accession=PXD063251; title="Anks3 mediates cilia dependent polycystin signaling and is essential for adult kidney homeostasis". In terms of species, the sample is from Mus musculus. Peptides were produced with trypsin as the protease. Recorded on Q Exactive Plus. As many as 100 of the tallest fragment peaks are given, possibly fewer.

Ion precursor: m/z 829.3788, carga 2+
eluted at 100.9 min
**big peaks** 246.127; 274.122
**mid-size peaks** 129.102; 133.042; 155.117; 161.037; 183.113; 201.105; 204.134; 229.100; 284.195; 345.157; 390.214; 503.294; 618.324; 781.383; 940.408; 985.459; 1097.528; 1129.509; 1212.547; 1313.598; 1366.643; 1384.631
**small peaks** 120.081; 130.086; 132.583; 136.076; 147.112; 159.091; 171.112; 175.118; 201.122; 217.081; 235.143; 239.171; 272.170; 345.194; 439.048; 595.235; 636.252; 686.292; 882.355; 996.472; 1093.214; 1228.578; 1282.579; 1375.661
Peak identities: y1-H2O+ (129.102); y1-NH3+ (130.086); a1+ (133.042); immonium Y (136.076); y1+ (147.112); immonium W (159.091); y2+ (204.134); internal TD (217.081); a2+ (246.127); b2+ (274.122); b3+ (345.157); y3+ (390.214); y4+ (503.294); y5+ (618.324); y6+ (781.383); y8+ (996.472); y9+ (1097.528); y10+ (1212.547); y11+ (1313.598); y12-H2O+ (1366.643); y12+ (1384.631)
Possible peptides:
#1 C[Carbamidomethyl]IATDTSQYDLWGK | high
PTMs: carbamidomethylation on C1; Chemical formula: C72H108N18O25S; Calculated mass: 1656.7454 Da; Mass error: -1.4 ppm; Explained intensity: 72%; From protein: Myotubularin-related protein 10 (Mtmr10, Q7TPM9); Position in protein: 54-67; Protein's organism: Mus musculus; Precursor neutral mass: 1656.743 Da; Residues whose order the peaks leave open: C1-I2, S7-Q8